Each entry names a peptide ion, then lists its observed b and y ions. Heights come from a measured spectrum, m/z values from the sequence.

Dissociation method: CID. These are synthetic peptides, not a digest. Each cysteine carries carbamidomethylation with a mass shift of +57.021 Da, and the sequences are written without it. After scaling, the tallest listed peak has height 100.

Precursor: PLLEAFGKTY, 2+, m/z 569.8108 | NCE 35
182.08; 13 y1+
211.14; 43 b2+
283.13; 42 y2+
308.16; 1 y5++
324.23; 25 b3+
408.20; 2 y7++
411.22; 11 y3+
428.75; 3 b8++
453.27; 34 b4+
468.25; 35 y4+
479.27; 45 b9++
521.28; 1 y9++
524.31; 32 b5+
615.31; 50 y5+
671.38; 37 b6+
686.35; 58 y6+
728.40; 13 b7+
815.39; 58 y7+
856.49; 85 b8+
928.48; 100 y8+
957.54; 32 b9+
1041.56; 9 y9+

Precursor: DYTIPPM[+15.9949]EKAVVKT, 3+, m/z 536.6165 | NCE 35
174.12; 1 y3++
248.16; 1 y2+
259.17; 1 y5++
279.10; 9 b2+
323.22; 1 y6++
347.23; 1 y3+
380.15; 9 b3+
387.74; 1 y7++
446.30; 1 y4+
461.26; 2 y8++
493.23; 13 b4+
509.78; 12 y9++
517.33; 6 y5+
546.26; 1 b9++
558.31; 100 y10++
581.78; 1 b10++
590.28; 2 b5+
614.85; 15 y11++
631.31; 3 b11++
645.43; 1 y6+
665.38; 55 y12++
680.84; 3 b12++
687.33; 2 b6+
744.89; 6 b13++
746.91; 1 y13++
774.47; 1 y7+
834.37; 1 b7+
921.51; 1 y8+
963.41; 1 b8+
1018.56; 1 y9+
1115.61; 1 y10+
1360.68; 1 b12+

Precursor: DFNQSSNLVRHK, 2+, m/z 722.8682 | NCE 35
263.10; 3 b2+
284.17; 11 y2+
377.15; 9 b3+
440.27; 58 y3+
505.20; 22 b4+
534.80; 24 y9++
539.34; 23 y4+
581.29; 12 b10++
591.82; 56 y10++
592.24; 38 b5+
649.82; 57 b11++
652.43; 22 y5+
665.35; 100 y11++
679.27; 88 b6+
766.47; 11 y6+
793.31; 5 b7+
853.50; 38 y7+
906.40; 22 b8+
940.53; 57 y8+
1005.46; 17 b9+
1068.59; 13 y9+
1161.56; 38 b10+
1182.63; 9 y10+
1298.62; 27 b11+

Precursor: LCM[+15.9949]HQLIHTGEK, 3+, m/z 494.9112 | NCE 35
147.11; 3 y1+
167.09; 1 y3++
274.12; 20 b2+
276.16; 1 y2+
279.61; 1 b4++
286.15; 12 y5++
333.18; 4 y3+
342.69; 3 y6++
343.64; 10 b5++
399.23; 5 y7++
400.18; 16 b6++
421.16; 2 b3+
434.22; 22 y4+
456.73; 4 b7++
463.26; 6 y8++
525.25; 11 b8++
531.79; 25 y9++
558.22; 9 b4+
571.28; 32 y5+
575.78; 7 b9++
605.31; 100 y10++
668.81; 58 b11++
684.37; 19 y6+
685.32; 75 y11++
686.27; 13 b5+
797.45; 9 y7+
799.36; 11 b6+
912.44; 7 b7+
925.51; 3 y8+
1049.50; 1 b8+
1062.57; 1 y9+
1207.57; 1 b10+

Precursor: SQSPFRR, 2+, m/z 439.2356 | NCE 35
175.12; 100 y1+
216.10; 29 b2+
288.17; 27 y4++
303.13; 13 b3+
331.69; 39 y5++
352.18; 3 b6++
395.72; 25 y6++
400.18; 30 b4+
478.29; 18 y3+
547.25; 12 b5+
575.34; 33 y4+
662.37; 13 y5+
703.35; 62 b6+

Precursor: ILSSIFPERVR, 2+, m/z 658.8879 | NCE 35
227.18; 30 b2+
274.19; 26 y2+
314.21; 10 b3+
328.70; 16 y5++
401.24; 18 b4+
402.23; 30 y6++
430.29; 96 y3+
458.77; 13 y7++
502.29; 30 y8++
514.32; 11 b5+
522.30; 2 b9++
545.80; 100 y9++
559.33; 6 y4+
602.35; 51 y10++
661.39; 1 b6+
758.44; 4 b7+
803.45; 84 y6+
887.49; 10 b8+
916.54; 14 y7+
1003.57; 9 y8+
1043.59; 27 b9+
1090.60; 28 y9+
1142.66; 53 b10+
1203.68; 1 y10+

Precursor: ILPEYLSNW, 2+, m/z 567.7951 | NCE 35
205.10; 33 y1+
227.18; 8 b2+
319.14; 8 y2+
324.23; 3 b3+
406.17; 78 y3+
453.27; 22 b4+
519.26; 28 y4+
616.33; 19 b5+
682.32; 15 y5+
729.42; 100 b6+
811.36; 1 y6+
816.45; 11 b7+
908.41; 19 y7+
930.49; 27 b8+

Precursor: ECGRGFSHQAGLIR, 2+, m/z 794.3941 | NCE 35
288.20; 1 y2+
290.08; 1 b2+
347.10; 1 b3+
397.67; 1 b7++
397.74; 1 y7++
401.29; 2 y3+
441.25; 1 y8++
458.31; 4 y4+
466.20; 2 b8++
503.20; 6 b4+
529.35; 6 y5+
530.22; 8 b9++
543.30; 2 y10++
560.22; 1 b5+
594.25; 11 b11++
621.35; 2 y11++
649.86; 9 y12++
650.80; 10 b12++
657.40; 7 y6+
707.29; 7 b6+
707.34; 7 b13++
729.87; 100 y13++
881.50; 7 y8+
931.38; 5 b8+
1028.56; 4 y9+
1059.44; 3 b9+
1085.59; 20 y10+
1130.48; 3 b10+
1187.50; 3 b11+
1241.69; 1 y11+
1300.59; 3 b12+
1413.67; 10 b13+
1458.74; 1 y13+

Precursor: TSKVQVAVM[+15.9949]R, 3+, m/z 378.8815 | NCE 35
159.09; 1 b3++
175.12; 3 y1+
189.09; 9 b2+
208.63; 1 b4++
211.12; 8 y3++
246.63; 26 y4++
272.66; 10 b5++
296.17; 10 y5++
317.18; 3 b3+
322.15; 64 y2+
322.19; 64 b6++
357.71; 57 b7++
360.20; 4 y6++
407.25; 3 b8++
409.73; 2 y7++
416.25; 2 b4+
421.22; 100 y3+
473.78; 48 y8++
480.76; 1 b9++
492.26; 80 y4+
517.29; 54 y9++
544.31; 23 b5+
591.33; 18 y5+
643.38; 19 b6+
714.41; 5 b7+
719.39; 1 y6+
813.48; 1 b8+
818.46; 1 y7+

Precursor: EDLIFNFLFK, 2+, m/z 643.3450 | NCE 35
245.08; 4 b2+
294.18; 8 y2+
334.69; 3 y5++
358.16; 12 b3+
407.27; 6 y3+
408.23; 2 y6++
464.77; 3 y7++
471.24; 13 b4+
521.31; 4 y8++
554.33; 13 y4+
578.82; 1 y9++
618.31; 4 b5+
668.38; 27 y5+
732.36; 39 b6+
815.45; 100 y6+
879.42; 1 b7+
928.53; 26 y7+
992.51; 5 b8+
1041.61; 7 y8+
1139.58; 11 b9+
1156.64; 1 y9+

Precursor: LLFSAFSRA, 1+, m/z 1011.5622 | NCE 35
333.19; 2 y3+
374.24; 18 b3+
461.28; 2 b4+
480.26; 7 y4+
532.31; 25 b5+
551.29; 9 y5+
638.33; 11 y6+
679.38; 19 b6+
766.41; 5 b7+
785.39; 13 y7+
898.48; 5 y8+
922.51; 100 b8+

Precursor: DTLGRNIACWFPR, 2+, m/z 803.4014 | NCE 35
272.17; 2 y2+
329.17; 1 b6++
330.17; 1 b3+
387.19; 1 b4+
419.24; 3 y3+
421.23; 1 b8++
475.24; 1 y7++
501.25; 1 b9++
532.26; 1 y8++
543.29; 3 b5+
594.28; 1 b10++
605.32; 3 y4+
610.31; 1 y9++
638.82; 2 y10++
657.33; 3 b6+
667.82; 11 b11++
695.36; 1 y11++
716.35; 2 b12++
745.89; 100 y12++
765.35; 8 y5+
836.39; 9 y6+
841.45; 2 b8+
949.47; 4 y7+
1001.48; 3 b9+
1063.51; 10 y8+
1187.56; 3 b10+
1219.62; 2 y9+
1276.64; 1 y10+
1334.63; 8 b11+
1389.72; 1 y11+
1431.68; 1 b12+